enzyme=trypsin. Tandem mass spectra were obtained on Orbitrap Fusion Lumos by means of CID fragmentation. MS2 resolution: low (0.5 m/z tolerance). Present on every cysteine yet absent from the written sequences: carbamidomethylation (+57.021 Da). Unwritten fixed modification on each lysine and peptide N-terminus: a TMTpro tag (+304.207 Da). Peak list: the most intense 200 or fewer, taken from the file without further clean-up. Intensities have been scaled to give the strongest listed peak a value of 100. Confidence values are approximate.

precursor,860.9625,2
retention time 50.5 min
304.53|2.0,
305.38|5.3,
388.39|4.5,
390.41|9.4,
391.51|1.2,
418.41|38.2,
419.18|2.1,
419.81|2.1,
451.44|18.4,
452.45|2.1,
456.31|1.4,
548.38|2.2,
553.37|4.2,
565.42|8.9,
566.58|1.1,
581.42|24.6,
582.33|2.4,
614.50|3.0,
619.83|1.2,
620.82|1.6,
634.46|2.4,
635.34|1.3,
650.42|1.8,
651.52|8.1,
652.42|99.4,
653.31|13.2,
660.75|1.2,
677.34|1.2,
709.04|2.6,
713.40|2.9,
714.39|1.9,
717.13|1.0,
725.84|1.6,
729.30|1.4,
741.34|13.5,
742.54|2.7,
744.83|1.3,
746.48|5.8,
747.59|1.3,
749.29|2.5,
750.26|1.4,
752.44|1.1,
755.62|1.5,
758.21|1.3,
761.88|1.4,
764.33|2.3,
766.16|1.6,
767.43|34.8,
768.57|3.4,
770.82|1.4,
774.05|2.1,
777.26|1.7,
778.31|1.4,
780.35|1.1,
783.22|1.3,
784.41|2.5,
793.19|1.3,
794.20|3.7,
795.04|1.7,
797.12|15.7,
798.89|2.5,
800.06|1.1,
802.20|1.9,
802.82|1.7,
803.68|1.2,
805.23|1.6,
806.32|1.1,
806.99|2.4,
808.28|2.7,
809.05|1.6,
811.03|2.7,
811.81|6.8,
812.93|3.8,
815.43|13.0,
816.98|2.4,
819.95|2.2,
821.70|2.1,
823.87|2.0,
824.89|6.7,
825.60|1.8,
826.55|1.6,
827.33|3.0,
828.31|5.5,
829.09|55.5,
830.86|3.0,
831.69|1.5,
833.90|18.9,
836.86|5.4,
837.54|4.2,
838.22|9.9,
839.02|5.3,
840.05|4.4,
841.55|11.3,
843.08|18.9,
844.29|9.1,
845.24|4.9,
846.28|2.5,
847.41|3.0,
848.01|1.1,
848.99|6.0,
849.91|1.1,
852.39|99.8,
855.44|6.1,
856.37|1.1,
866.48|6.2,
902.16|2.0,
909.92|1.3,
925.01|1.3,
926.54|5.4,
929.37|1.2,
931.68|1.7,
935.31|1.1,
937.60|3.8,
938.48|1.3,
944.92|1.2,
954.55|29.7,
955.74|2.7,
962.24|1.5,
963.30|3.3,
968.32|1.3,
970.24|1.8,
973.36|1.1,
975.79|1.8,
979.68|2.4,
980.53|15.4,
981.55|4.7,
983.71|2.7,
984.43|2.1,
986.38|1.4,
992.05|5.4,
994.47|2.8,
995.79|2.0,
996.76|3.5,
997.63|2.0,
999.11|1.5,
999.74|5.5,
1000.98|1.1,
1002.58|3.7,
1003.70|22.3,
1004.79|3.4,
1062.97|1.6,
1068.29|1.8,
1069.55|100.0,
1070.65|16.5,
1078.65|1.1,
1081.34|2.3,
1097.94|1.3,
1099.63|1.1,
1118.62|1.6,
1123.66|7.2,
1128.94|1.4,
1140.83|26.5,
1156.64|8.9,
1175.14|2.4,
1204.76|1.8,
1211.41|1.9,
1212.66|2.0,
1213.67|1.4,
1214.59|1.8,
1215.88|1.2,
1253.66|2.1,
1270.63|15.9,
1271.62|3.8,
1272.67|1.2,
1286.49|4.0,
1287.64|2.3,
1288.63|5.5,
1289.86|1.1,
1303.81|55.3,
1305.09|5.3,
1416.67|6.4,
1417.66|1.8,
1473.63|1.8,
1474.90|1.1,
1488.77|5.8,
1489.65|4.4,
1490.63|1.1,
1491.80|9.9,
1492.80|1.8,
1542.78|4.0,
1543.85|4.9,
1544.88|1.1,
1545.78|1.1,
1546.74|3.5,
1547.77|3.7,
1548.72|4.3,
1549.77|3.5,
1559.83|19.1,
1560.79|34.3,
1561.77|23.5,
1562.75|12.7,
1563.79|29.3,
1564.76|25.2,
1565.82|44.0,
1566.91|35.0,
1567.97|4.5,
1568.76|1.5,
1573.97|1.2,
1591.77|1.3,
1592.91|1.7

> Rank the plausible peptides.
{"LYCNVDSNK": 0.99}

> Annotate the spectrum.
y1 451.44; y2 565.42; y3 652.42; y4 767.43; y5 866.48; y6 980.53; y8 1303.81; b1 418.41; b2 581.42; b3 741.34; b4 855.44; b5 954.55; b6 1069.55; b7 1156.64; b8 1270.63; y2-NH3 548.38; y3-H2O 634.46; y7-NH3 1123.66; b4-H2O 837.54; b5-NH3 937.60; b8-NH3 1253.66; a1 390.41; a2 553.37; a3 713.40; a5 926.54; p-H2O^2+ 852.39; y1 isotope 452.45; y2 isotope 566.58; b2 isotope 582.33; y3-H2O isotope 635.34; y3 isotope 653.31; b3 isotope 742.54; y4 isotope 768.57; b4 isotope 856.37; b5-NH3 isotope 938.48; b5 isotope 955.74; y6 isotope 981.55; b6 isotope 1070.65; b8 isotope 1271.62

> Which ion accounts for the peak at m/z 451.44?
Peak m/z 451.44 -> y1: the last residue (K), charge 1+.

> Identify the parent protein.
Exosome complex component 10 (EXOSC10, Q01780), residues 409 to 417.